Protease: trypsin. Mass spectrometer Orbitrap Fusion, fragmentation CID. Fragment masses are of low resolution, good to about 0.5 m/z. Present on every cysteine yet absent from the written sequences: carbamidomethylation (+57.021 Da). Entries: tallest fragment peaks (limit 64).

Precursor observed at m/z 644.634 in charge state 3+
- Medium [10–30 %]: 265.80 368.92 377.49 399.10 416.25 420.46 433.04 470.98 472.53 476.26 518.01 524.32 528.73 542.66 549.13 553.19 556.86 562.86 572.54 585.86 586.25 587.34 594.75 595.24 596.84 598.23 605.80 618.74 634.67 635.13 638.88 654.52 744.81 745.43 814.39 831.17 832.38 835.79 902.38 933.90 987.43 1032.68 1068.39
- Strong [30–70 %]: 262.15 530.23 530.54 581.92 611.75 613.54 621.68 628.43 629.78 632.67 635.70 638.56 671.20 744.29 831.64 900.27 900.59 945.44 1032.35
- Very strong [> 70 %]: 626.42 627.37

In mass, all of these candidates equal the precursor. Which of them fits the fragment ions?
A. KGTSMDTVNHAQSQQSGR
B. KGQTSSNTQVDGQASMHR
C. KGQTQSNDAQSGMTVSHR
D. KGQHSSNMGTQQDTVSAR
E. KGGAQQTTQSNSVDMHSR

The answer is E. Number of matched b and y ions: 4 for A, 4 for B, 5 for C, 3 for D and 16 for E.

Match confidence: 99%
Annotation:
m/z 262.15: y2
m/z 265.80: y4^2+
m/z 399.10: y3
m/z 416.25: y7^2+
m/z 530.54: y4
m/z 553.19: b6-NH3
m/z 585.86: b12-H2O^2+
m/z 594.75: b12^2+
m/z 638.88: prec-H2O^3+
m/z 671.20: b7
m/z 744.29: y6
m/z 814.39: y7-NH3
m/z 831.64: y7
m/z 835.79: b16^2+
m/z 900.27: b9
m/z 902.38: y17^2+
m/z 945.44: y8
m/z 987.43: b10
m/z 1032.35: y9